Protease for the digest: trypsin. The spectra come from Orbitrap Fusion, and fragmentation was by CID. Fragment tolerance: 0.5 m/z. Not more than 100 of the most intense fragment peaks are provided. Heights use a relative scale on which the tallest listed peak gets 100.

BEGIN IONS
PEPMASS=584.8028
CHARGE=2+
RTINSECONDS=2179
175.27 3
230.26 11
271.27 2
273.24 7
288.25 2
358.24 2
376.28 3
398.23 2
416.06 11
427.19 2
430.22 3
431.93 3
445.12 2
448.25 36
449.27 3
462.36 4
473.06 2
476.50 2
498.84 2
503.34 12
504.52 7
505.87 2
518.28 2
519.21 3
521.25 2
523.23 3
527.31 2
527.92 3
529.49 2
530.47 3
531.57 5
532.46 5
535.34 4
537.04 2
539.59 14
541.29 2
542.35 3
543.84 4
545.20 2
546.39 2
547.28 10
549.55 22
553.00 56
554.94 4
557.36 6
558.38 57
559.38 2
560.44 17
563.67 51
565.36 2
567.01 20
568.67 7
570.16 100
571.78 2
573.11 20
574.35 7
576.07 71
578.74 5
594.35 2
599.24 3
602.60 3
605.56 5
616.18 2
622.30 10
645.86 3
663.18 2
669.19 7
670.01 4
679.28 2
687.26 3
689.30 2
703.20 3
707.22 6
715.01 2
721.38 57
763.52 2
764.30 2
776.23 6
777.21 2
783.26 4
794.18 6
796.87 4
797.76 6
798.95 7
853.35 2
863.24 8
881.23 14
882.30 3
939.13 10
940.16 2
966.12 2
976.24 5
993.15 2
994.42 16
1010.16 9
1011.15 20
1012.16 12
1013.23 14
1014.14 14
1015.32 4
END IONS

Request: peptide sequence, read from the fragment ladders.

With m/z 584.8028 and charge 2+, the precursor has a neutral mass of 1167.591 Da.

The y series is read from the C-terminus and starts from water plus a proton (19.018):
y1 175.27: +156.25 = R
y2 288.25: +112.98 = L/I
y3 448.25: +160.00 = C(+57.02)
Remaining mass between the last y ion and MH+: 720.35 = a gap (residues unknown)

b ladder, read from the N-terminal end, beginning with a proton (1.007):
b1 358.24: +357.23 = Q with the terminal +229.16
b3 558.38: +200.14 = a mass that would fit A + E, or L/I + S, or T + V
b4 721.38: +163.00 = Y
b5 881.23: +159.85 = C(+57.02)
b6 994.42: +113.19 = L/I
Delta (MH+ - H2O - last b): 156.17 = R

Together the steps give (+229.16)-Q<gap 200.14>YC(+57.02)LR, with each open stretch written as its mass. L = Leu or Ile.

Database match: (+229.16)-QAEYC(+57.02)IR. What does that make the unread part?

The gap of 200.14 is AE, calculated 200.080.
The peptide's calculated mass is 1167.591 Da.

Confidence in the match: strong, 85%
Peak identities: {"y1 +R": 175.27, "y2 +I": 288.25, "y3 +C(+57.02)": 448.25, "b1 +(+229.16)-Q": 358.24, "b3 +AE": 558.38, "b4 +Y": 721.38, "b5 +C(+57.02)": 881.23, "b6 +I": 994.42, "y2-NH3": 271.27, "y3-H2O": 430.22, "b3-NH3": 541.29, "b5-H2O": 863.24, "precursor-H2O^2+": 576.07, "y3 iso1": 449.27, "b3 iso1": 559.38, "b5 iso1": 882.30}